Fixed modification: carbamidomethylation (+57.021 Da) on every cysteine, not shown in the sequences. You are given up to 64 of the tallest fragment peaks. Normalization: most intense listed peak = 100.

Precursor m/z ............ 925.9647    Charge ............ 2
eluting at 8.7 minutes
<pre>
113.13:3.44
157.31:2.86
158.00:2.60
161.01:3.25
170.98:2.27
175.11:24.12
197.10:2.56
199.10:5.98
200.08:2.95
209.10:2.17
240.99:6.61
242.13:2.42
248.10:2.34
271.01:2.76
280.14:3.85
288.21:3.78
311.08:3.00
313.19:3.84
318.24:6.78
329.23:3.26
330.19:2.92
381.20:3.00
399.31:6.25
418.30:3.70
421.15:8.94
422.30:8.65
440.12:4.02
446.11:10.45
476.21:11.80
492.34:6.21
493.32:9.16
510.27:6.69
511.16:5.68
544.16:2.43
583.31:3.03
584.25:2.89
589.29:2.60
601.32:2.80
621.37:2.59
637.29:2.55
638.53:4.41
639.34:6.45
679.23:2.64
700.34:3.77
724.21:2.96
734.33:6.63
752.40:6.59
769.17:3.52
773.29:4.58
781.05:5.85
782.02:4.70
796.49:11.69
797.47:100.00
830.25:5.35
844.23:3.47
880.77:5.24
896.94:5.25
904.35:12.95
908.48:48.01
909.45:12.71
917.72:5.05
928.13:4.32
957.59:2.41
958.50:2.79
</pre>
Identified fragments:
ion	m/z
y1	175.11
b4	446.11
b6-NH3	639.34
a4	418.30
a2	161.01
y6	724.21
y1-NH3	158.00
y5	637.29
b9	957.59
b2-H2O	170.98
Interpretation: GMTRPLSTLIGSSQSCR
How sure: 0.99
Modified residues: only the fixed ones
Molecular formula: C74H131N25O26S2
Explained intensity: 13%
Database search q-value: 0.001
Precursor neutral mass: 1849.915 Da

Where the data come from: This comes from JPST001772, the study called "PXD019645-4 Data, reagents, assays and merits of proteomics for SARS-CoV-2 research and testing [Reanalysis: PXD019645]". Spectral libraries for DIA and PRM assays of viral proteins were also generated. The peptides result from digestion with trypsin. Instrument = Orbitrap Fusion Lumos. Fragment m/z values are accurate only to about 0.5.